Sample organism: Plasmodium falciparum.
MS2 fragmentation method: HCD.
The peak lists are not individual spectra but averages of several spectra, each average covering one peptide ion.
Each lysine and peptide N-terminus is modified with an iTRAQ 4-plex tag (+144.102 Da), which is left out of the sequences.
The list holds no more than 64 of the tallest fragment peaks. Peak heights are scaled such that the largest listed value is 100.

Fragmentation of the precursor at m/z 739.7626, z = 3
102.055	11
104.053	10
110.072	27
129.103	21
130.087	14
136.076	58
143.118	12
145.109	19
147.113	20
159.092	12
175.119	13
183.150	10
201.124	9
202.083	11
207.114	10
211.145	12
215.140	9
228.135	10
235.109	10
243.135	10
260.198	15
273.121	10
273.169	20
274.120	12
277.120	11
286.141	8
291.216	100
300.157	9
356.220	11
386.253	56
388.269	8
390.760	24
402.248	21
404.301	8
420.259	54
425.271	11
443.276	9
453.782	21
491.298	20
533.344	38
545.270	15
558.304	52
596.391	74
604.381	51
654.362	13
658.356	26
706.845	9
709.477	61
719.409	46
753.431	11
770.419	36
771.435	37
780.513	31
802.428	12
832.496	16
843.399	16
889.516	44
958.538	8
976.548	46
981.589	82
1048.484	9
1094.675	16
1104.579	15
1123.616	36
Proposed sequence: QIPIIASGGIFSGLDALEK - firm, 99%
Modifications: only the fixed ones
Molecular formula: C96[13C]6H169N23[15N]2O29
Matched intensity: 61%
Cleavages seen: 15 of 18
Protein match: Dihydroorotate dehydrogenase (quinone), mitochondrial (PFF0160c, Q08210)
Position in protein: 499-517
What each peak is:
102.055	11 <imm. E>
104.053	10 <?>
110.072	27 <?>
129.103	21 <?>
130.087	14 <?>
136.076	58 <?>
143.118	12 <?>
145.109	19 <cleaved tag>
147.113	20 <?>
159.092	12 <?>
175.119	13 <?>
183.150	10 <int IP-CO>
201.124	9 <?>
202.083	11 <int SGG>
207.114	10 <int FS-CO>
211.145	12 <int IP>
215.140	9 <int LE-CO>
228.135	10 <int GGI>
235.109	10 <int FS>
243.135	10 <int LE>
260.198	15 <?>
273.121	10 <int ASGG>
273.169	20 <b1+>
274.120	12 <?>
277.120	11 <?>
286.141	8 <int GLD>
291.216	100 <y1+>
300.157	9 <int LDA>
356.220	11 <?>
386.253	56 <b2+>
388.269	8 <?>
390.760	24 <?>
402.248	21 <y2-H2O+>
404.301	8 <?>
420.259	54 <y2+>
425.271	11 <?>
443.276	9 <?>
453.782	21 <?>
491.298	20 <?>
533.344	38 <y3+>
545.270	15 <?>
558.304	52 <?>
596.391	74 <b4+>
604.381	51 <y4+>
654.362	13 <?>
658.356	26 <?>
706.845	9 <?>
709.477	61 <b5+>
719.409	46 <y5+>
753.431	11 <?>
770.419	36 <?>
771.435	37 <?>
780.513	31 <b6+>
802.428	12 <?>
832.496	16 <y6+>
843.399	16 <?>
889.516	44 <y7+>
958.538	8 <y8-H2O+>
976.548	46 <y8+>
981.589	82 <b9+>
1048.484	9 <?>
1094.675	16 <b10+>
1104.579	15 <?>
1123.616	36 <y9+>